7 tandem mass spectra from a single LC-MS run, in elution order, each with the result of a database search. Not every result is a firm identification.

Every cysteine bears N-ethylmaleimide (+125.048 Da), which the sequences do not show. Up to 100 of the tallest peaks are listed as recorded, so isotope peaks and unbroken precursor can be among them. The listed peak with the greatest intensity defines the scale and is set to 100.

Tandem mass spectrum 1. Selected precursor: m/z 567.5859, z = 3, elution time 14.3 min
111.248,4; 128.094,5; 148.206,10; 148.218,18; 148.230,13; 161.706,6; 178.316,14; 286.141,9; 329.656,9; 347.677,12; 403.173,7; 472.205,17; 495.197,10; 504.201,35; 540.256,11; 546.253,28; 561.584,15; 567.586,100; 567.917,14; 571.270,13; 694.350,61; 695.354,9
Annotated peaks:
694.350 → y6
347.677 → y6^2
571.270 → b5
286.141 → b5^2
329.656 → b6^2 +S
403.173 → b7^2 +M[+15.9949]
504.201 → b9^2 +SD
495.197 → b9-H2O^2
546.253 → parent-CH4SO^3
561.584 → parent-H2O^3
567.586 → parent^3
567.917 → parent^3 iso1
695.354 → y6 iso1
First choice: RYGGHSM[+15.9949]SDPGTTYR (more likely than not)
Neutral mass: 1699.736 Da

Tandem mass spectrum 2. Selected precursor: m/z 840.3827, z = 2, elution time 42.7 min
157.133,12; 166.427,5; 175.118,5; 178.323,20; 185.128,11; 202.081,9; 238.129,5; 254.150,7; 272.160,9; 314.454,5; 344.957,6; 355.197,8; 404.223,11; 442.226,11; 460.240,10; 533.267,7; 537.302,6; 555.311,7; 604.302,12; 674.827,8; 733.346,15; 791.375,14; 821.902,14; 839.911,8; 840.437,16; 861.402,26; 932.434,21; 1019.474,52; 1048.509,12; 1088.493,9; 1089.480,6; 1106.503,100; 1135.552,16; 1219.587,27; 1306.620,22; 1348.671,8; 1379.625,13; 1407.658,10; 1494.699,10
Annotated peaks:
175.118 → y1 +R
791.375 → y8
1048.509 → y11 +GSI
1135.552 → y12 +S
1379.625 → y14 +DE
202.081 → b2 +SN
First choice: SNVDESGSIGSSAGAWR (highly likely)
Modifications: none
Error: -2.3 ppm
Neutral mass: 1678.751 Da
Stretches of unproven order: S1-N2, D4-E5, G7-I9, G10-W16

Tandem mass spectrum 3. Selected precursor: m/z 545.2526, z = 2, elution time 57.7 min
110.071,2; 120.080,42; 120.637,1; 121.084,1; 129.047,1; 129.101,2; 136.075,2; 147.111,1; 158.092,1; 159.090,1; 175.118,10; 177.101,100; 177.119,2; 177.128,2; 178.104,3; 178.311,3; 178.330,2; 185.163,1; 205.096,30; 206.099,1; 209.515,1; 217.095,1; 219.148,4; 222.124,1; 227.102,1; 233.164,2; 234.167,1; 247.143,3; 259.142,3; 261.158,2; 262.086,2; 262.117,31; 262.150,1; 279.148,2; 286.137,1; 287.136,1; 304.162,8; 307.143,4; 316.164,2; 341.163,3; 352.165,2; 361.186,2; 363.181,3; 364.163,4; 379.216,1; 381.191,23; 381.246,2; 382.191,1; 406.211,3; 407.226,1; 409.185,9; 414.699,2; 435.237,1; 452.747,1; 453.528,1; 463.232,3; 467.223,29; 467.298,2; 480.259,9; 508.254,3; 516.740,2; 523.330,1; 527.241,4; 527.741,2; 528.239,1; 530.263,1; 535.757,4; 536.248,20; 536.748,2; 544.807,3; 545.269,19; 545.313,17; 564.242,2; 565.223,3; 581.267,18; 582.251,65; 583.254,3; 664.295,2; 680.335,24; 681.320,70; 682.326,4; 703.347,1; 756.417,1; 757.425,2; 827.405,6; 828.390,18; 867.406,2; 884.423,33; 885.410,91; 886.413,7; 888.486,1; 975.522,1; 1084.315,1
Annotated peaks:
175.118 → y1 +R
304.162 → y2 +E
467.223 → y3 +Y
582.251 → y4 +N[+0.9840]
681.320 → y5 +V
341.163 → y5^2
828.390 → y6 +F
414.699 → y6^2
885.410 → y7 +G
516.740 → y8^2 +F
205.096 → b2 +GF
262.117 → b3 +G
409.185 → b4 +F
508.254 → b5 +V
158.092 → y1-NH3
287.136 → y2-NH3
564.242 → y4-H2O
565.223 → y4-NH3
664.295 → y5-NH3
867.406 → y7-H2O
177.101 → a2
381.191 → a4
480.259 → a5
536.248 → parent-H2O^2
219.148 → FV-CO internal
247.143 → FV internal
352.165 → FGF internal
120.080 → imm F
136.075 → imm Y
121.084 → imm F iso1
178.104 → a2 iso1
206.099 → b2 iso1
382.191 → a4 iso1
536.748 → parent-H2O^2 iso1
583.254 → y4 iso1
682.326 → y5 iso1
886.413 → y7 iso1
First choice: GFGFVN[+0.9840]YER (almost certain)
Modifications: deamidation on N6
Error: -1.9 ppm
Neutral mass: 1088.491 Da
Stretches of unproven order: none

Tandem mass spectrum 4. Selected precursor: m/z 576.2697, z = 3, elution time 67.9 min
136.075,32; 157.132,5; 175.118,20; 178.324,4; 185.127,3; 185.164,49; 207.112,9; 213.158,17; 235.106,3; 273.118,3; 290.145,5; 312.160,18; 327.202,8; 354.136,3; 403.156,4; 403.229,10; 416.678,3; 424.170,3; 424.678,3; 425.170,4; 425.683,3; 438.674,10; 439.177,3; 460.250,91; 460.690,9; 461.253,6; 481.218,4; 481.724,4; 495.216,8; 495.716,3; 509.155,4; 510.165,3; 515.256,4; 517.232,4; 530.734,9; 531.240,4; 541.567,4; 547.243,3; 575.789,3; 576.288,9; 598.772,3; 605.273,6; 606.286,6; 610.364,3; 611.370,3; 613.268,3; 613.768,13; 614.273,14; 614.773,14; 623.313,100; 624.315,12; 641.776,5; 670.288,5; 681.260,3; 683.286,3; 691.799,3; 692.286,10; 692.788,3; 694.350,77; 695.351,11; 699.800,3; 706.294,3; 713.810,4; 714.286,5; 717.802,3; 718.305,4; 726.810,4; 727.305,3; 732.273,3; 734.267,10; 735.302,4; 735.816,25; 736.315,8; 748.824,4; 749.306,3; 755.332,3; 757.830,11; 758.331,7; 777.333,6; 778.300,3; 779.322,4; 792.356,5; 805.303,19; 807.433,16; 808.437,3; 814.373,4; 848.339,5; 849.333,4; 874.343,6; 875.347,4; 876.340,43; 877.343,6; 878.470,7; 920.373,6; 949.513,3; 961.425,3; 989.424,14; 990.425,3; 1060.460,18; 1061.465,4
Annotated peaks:
175.118 → y1 +R
290.145 → y2 +D
403.229 → y3 +L
460.250 → y4 +G
623.313 → y5 +Y
312.160 → y5^2
694.350 → y6 +A
807.433 → y7 +L
878.470 → y8 +A
949.513 → y9 +A
757.830 → y14^2
814.373 → y15^2 +I
213.158 → b2 +VI
327.202 → b3 +N
509.155 → b4 +E[+52.9115]
778.300 → b7 +PTA
920.373 → b9 +AA
273.118 → y2-NH3
606.286 → y5-NH3
691.799 → y13-H2O^2
692.286 → y13-NH3^2
748.824 → y14-H2O^2
749.306 → y14-NH3^2
185.164 → a2
157.132 → AL-CO internal
185.127 → AL internal
207.112 → AY-CO internal
235.106 → AY internal
136.075 → imm Y
461.253 → y4 iso1
624.315 → y5 iso1
692.788 → y13-NH3^2 iso1
695.351 → y6 iso1
758.331 → y14^2 iso1
808.437 → y7 iso1
First choice: VINEPTAAALAYGLDR with an iron(III) ion in place of three protons (+52.911 Da); the site is not settled (highly likely)
Neutral mass: 1725.787 Da

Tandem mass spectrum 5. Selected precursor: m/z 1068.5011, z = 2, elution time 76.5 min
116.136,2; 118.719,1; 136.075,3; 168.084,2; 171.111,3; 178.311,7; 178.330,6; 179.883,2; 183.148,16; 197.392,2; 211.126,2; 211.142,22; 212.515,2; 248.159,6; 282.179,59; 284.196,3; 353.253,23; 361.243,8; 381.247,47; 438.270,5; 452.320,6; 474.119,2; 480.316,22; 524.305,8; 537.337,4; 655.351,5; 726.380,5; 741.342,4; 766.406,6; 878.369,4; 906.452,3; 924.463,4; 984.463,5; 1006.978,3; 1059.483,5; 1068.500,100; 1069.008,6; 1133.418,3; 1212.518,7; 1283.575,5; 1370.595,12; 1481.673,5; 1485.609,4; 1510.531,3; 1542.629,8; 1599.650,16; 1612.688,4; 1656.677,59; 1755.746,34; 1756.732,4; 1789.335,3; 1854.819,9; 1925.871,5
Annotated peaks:
248.159 → y2 +TK
361.243 → y3 +L
524.305 → y4 +Y
655.351 → y5 +M
726.380 → y6 +A
984.463 → y8 +EE
1212.518 → y9 +C
1283.575 → y10 +A
1370.595 → y11 +S
1485.609 → y12 +D
1542.629 → y13 +G
1599.650 → y14 +G
1656.677 → y15 +G
1755.746 → y16 +V
878.369 → y16^2
1854.819 → y17 +V
1925.871 → y18 +A
211.142 → b2 +PL
282.179 → b3 +A
381.247 → b4 +V
480.316 → b5 +V
537.337 → b6 +G
766.406 → b9 +GGD
924.463 → b11 +SA
1612.688 → b16
906.452 → b11-H2O
183.148 → a2
353.253 → a4
452.320 → a5
1059.483 → parent-H2O^2
1068.500 → parent^2
171.111 → AV internal
284.196 → LAV internal
136.075 → imm Y
1069.008 → parent^2 iso1
First choice: PLAVVGGGDSACEEAMYLTK (almost certain)
Modifications: only the fixed ones
Error: -1.8 ppm
Neutral mass: 2134.988 Da
Stretches of unproven order: P1-L2, T19-K20

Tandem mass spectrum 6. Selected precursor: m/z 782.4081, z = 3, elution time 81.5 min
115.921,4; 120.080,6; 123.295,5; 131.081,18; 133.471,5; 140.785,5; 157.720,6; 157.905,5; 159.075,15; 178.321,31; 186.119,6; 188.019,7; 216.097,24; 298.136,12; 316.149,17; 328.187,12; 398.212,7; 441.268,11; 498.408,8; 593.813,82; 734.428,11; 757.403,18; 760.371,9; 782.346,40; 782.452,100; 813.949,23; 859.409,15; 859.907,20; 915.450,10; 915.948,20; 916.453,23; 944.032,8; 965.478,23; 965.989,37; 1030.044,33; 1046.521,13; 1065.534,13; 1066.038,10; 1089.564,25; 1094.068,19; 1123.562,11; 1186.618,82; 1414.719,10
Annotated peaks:
734.428 → y6
1089.564 → y9 +PEE
1186.618 → y10 +P
593.813 → y10^2
1414.719 → y12 +DL
757.403 → y13^2 +V
813.949 → y14^2 +I
944.032 → y16^2 +FI
1030.044 → y18^2 +N[+0.9840]G
1094.068 → y20^2 +GA
159.075 → b2 +SA
216.097 → b3 +G
1046.521 → b11
131.081 → a2
328.187 → IVD internal
441.268 → IIVD internal
120.080 → imm F
First choice: SAGAN[+0.9840]GFIIVDLPPEEAVNFRK (highly likely)
Modifications: deamidation on N5
Error: -1.6 ppm
Neutral mass: 2344.202 Da
Stretches of unproven order: S1-A2, N5-G6, F7-I8, P14-E16, A17-K22

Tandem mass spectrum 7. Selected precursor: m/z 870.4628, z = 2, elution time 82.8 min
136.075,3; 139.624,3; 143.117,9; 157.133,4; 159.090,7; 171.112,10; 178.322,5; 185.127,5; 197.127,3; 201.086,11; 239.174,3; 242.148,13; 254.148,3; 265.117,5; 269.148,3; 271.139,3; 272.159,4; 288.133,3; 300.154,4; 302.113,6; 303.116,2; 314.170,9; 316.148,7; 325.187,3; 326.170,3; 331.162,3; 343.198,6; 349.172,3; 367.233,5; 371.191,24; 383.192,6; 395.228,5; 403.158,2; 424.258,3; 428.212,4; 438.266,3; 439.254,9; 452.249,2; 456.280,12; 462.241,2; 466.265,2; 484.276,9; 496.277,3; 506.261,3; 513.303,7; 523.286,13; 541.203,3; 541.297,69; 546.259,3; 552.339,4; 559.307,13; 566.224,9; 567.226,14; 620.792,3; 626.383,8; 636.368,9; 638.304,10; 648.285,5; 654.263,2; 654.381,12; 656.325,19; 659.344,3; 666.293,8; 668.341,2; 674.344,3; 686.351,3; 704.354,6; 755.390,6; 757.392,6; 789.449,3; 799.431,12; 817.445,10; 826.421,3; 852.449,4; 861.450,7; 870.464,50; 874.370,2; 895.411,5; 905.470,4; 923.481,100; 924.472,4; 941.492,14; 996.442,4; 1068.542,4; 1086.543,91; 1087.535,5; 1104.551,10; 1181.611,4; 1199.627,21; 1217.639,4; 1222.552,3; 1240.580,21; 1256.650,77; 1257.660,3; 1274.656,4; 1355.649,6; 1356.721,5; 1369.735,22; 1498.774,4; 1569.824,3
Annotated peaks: no ion series assigned
First choice: unknown
Neutral mass: 1738.911 Da

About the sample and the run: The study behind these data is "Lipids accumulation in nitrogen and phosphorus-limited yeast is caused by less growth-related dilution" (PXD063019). The study covers Yarrowia lipolytica and Rhodotorula toruloides. Protein cleavage by trypsin. Tandem mass spectra were obtained by HCD.